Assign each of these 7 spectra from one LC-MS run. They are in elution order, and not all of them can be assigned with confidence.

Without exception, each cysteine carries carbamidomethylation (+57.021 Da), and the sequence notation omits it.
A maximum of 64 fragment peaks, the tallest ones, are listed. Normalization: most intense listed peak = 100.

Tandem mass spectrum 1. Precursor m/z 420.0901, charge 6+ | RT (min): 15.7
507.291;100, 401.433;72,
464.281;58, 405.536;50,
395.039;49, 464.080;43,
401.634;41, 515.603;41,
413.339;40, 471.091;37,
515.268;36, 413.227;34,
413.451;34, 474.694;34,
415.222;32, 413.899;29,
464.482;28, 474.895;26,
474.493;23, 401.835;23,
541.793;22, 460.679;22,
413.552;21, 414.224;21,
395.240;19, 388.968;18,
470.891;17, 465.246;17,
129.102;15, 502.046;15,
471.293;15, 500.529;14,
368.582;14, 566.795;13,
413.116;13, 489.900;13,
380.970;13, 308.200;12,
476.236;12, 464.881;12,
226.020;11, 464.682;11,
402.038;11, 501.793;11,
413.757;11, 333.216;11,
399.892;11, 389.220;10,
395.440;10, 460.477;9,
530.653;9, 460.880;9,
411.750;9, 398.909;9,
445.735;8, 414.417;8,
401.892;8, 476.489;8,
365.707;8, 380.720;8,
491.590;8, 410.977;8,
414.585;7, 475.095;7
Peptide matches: {"AKIAKGEKTGGQKDKAIKAIGKKF": "60%"}
Ions assigned:
368.582	y10 3+
413.757	b8 2+
464.281	b9 2+

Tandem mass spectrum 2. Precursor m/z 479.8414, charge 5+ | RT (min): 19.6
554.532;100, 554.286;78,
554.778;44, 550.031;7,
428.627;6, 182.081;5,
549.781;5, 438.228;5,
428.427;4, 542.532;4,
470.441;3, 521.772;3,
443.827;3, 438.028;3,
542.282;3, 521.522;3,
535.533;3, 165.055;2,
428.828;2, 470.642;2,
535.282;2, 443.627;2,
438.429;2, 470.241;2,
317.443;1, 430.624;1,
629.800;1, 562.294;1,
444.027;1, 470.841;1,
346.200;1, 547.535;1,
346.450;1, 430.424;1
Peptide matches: {"RIVISRRRNDDEDAKEEMY": "60%"}
Ions assigned:
182.081	y1

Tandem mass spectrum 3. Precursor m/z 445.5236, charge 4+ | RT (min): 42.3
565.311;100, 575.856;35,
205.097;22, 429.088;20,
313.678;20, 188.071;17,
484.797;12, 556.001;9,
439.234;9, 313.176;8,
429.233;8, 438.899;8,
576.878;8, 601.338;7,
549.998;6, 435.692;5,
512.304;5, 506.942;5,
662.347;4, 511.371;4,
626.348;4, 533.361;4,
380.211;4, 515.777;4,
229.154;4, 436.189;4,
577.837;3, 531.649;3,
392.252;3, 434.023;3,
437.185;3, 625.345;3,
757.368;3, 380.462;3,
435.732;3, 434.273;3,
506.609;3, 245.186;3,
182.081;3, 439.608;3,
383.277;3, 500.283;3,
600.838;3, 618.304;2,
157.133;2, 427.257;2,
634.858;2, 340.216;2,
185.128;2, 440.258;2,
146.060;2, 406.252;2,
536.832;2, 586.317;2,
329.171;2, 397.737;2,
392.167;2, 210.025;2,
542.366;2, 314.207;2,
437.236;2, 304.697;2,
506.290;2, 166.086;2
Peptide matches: {"RILKNWPERNVKLL": "90%"}
Ions assigned:
245.186	y2
484.797	y8 2+
577.837	y9 2+
634.858	y10 2+
383.277	b3
511.371	b4
406.252	b6 2+
512.304	b12 3+
549.998	b13 3+
626.348	y10-NH3 2+
304.697	b5-NH3 2+
397.737	b6-NH3 2+

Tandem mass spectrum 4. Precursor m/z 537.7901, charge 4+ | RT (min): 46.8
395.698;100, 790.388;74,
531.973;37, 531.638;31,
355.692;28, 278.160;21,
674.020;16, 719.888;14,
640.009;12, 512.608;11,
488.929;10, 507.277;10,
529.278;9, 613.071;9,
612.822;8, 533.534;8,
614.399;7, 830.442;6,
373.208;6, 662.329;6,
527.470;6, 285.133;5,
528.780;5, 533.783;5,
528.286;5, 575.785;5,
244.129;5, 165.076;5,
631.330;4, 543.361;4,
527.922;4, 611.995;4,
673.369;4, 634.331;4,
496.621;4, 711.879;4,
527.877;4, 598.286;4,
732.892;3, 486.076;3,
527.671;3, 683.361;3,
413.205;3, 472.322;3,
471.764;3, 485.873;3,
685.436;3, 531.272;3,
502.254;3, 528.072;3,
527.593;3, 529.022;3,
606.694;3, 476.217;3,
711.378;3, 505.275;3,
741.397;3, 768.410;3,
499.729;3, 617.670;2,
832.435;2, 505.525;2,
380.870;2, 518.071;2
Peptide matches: {"KWVQATGKVPIDDMRRTF": "90%"}
Ions assigned:
355.692	y5 2+
413.205	y6 2+
575.785	y9 2+
768.410	y13 2+
512.608	y13 3+
611.995	y16 3+
674.020	y17 3+
719.888	b13 2+
711.378	b13-NH3 2+
533.534	p-NH3 4+
533.783	p-NH3 4+ isotope
711.879	b13-NH3 2+ isotope

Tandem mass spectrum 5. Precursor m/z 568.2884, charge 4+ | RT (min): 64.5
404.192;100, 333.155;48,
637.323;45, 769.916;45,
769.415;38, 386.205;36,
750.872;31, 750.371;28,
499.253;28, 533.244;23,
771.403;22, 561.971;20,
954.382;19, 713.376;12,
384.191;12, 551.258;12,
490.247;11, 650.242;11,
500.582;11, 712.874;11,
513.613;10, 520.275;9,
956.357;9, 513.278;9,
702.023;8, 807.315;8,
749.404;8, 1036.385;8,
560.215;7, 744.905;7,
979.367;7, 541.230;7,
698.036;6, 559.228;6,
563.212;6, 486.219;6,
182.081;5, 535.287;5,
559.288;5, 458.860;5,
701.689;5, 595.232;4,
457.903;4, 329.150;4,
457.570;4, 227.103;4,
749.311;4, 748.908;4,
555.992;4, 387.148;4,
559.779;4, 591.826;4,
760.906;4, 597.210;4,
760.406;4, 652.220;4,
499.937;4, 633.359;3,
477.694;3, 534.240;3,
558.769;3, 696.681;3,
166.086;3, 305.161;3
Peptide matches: {"DGIAKACAKAMGVPEPELIHY": "90%"}
Ions assigned:
182.081	y1
771.403	y6
386.205	y6 2+
499.253	y8 2+
637.323	b13 2+
457.570	b14 3+
750.371	b15 2+
500.582	b15 3+
490.247	y8-H2O 2+
457.903	b14 3+ isotope
750.872	b15 2+ isotope

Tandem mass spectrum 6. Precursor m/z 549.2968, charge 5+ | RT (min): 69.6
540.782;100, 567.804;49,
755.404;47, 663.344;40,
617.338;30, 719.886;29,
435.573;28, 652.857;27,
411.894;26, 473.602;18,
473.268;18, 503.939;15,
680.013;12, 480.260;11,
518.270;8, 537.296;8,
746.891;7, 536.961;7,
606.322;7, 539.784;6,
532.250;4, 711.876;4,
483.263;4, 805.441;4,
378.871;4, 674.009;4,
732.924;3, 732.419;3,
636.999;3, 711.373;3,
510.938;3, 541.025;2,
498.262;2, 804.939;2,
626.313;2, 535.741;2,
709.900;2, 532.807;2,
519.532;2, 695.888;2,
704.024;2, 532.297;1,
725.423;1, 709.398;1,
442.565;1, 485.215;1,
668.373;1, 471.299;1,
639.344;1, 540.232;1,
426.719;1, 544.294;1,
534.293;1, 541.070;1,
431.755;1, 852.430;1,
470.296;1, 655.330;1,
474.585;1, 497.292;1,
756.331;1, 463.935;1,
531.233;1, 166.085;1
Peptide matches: {"HGRQNTLLDVVAINDSGGVKQASHLL": "90%"}
Ions assigned:
668.373	y6
606.322	y12 2+
663.344	y13 2+
442.565	y13 3+
719.886	y14 2+
480.260	y14 3+
755.404	y15 2+
503.939	y15 3+
804.939	y16 2+
536.961	y16 3+
518.270	b9 2+
567.804	b10 2+
378.871	b10 3+
617.338	b11 2+
411.894	b11 3+
652.857	b12 2+
435.573	b12 3+
709.398	b13 2+
473.268	b13 3+
711.373	y14-NH3 2+
746.891	y15-NH3 2+
473.602	b13 3+ isotope
537.296	y16 3+ isotope
709.900	b13 2+ isotope
711.876	y14-NH3 2+ isotope
805.441	y16 2+ isotope

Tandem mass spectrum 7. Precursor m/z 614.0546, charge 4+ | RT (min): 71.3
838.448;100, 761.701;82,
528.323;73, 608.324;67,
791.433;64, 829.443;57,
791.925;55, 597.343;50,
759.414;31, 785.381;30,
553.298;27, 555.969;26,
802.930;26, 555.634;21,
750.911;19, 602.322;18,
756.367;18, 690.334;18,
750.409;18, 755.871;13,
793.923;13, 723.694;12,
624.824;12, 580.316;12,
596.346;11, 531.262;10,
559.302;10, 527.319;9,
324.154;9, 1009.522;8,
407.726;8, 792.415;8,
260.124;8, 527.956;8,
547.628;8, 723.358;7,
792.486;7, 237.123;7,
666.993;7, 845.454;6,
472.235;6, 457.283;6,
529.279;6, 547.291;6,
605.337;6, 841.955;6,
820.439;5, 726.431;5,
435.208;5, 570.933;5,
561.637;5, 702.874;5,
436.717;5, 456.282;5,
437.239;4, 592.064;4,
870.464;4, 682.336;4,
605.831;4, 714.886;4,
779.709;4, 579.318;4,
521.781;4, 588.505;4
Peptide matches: {"VADVACKQAFDWPDKPKPSFF": "90%"}
Ions assigned:
624.824	y10 2+
682.336	y11 2+
755.871	y12 2+
690.334	y17 3+
723.358	y18 3+
761.701	y19 3+
785.381	y20 3+
436.717	b8 2+
472.235	b9 2+
723.694	y18 3+ isotope
756.367	y12 2+ isotope

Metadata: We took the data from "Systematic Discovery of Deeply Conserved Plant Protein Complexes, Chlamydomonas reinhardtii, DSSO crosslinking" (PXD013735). Sample species: Chlamydomonas reinhardtii. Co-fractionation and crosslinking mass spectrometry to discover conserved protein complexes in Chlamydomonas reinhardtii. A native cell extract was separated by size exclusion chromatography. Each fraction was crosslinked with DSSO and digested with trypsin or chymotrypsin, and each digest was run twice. Sample conditions: run type: fraction series; strain: UTEX 90; material: whole-cell native extract; treatment: DSSO crosslinking (0.5 mM, 1 hour); extract: size exclusion chromatography fraction of native extract; fraction: SEC fraction 15. The digest was prepared with chymotrypsin. The spectra come from Orbitrap Fusion Lumos, and fragmentation was by CID.